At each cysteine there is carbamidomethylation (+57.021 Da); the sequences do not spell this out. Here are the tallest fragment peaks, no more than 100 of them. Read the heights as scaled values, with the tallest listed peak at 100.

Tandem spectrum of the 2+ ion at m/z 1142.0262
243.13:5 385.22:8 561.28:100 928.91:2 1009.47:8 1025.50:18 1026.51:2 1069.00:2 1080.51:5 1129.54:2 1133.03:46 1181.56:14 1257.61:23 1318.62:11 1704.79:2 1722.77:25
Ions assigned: 243.13 = b2; 561.28 = y5; 928.91 = y17^2+; 1009.47 = y9; 1069.00 = y20-17^2+; 1080.51 = y10; 1133.03 = parent-18^2+; 1181.56 = y11; 1318.62 = y12; 1704.79 = b16-18; 1722.77 = b16
Likeliest peptide: ELLASGACYHTASVFDPMSAR (likely); or ELLASGSCFHTASVFDPMSAR (unlikely)
Another sequence also explains some of the peaks.
Neutral mass: 2282.038 Da

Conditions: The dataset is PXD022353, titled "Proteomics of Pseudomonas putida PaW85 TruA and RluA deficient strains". Source species: Pseudomonas putida KT2440. Experimental condition: strain: PaW85 (KT2440 isogenic); material: whole cells; genotype: truA deletion; medium: M9 glucose + casamino acids; time: mid-log phase. Proteolysis: trypsin. MS instrument: LTQ Orbitrap XL.